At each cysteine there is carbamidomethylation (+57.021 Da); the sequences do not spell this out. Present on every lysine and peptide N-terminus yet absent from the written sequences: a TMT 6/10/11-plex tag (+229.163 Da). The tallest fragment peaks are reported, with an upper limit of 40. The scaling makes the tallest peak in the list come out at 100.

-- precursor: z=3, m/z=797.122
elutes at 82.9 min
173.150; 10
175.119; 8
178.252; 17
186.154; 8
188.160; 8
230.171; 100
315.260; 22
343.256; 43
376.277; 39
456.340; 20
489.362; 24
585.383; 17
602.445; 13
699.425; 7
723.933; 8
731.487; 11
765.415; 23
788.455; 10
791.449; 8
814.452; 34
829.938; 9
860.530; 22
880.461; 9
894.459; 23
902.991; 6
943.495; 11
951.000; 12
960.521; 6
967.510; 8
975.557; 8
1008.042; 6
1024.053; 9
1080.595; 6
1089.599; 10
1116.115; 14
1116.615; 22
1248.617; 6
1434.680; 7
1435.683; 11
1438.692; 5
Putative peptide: LIENDEKNDEEIIK
Chance of being right: 0.99
Modified residues: only the fixed ones | Elemental formula: C96[13C]12H180N21[15N]3O35 | Calculated monoisotopic mass: 2388.3357 Da | Share of listed intensity explained: 78% | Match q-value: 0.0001 | Protein match: Putative restriction endonuclease domain-containing protein (Dhaf_0120, B8FZA6) | Position in protein: 72-85 | Protein's organism: Desulfitobacterium hafniense | Precursor neutral mass: 2388.344 Da
Annotated peaks:
* 376.277 = y1
* 489.362 = y2
* 602.445 = y3
* 731.487 = y4
* 860.530 = y5
* 975.557 = y6
* 1089.599 = y7
* 723.933 = y8^2+
* 788.455 = y9^2+
* 902.991 = y11^2+
* 967.510 = y12^2+
* 1024.053 = y13^2+
* 343.256 = b1
* 456.340 = b2
* 585.383 = b3
* 699.425 = b4
* 814.452 = b5
* 943.495 = b6
* 765.415 = b9^2+
* 829.938 = b10^2+
* 894.459 = b11^2+
* 951.000 = b12^2+
* 315.260 = a1
* 791.449 = parent-NH3^3+
* 230.171 = whole tag

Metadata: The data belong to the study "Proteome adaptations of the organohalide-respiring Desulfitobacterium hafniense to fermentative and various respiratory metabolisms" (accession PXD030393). Organism of origin: Desulfitobacterium hafniense DCB-2. Sample details: strain: DCB-2; material: cells; extract: OFF-Gel peptide fraction; fraction: 01. For digestion, trypsin was used. Acquired on Orbitrap Fusion Lumos with HCD.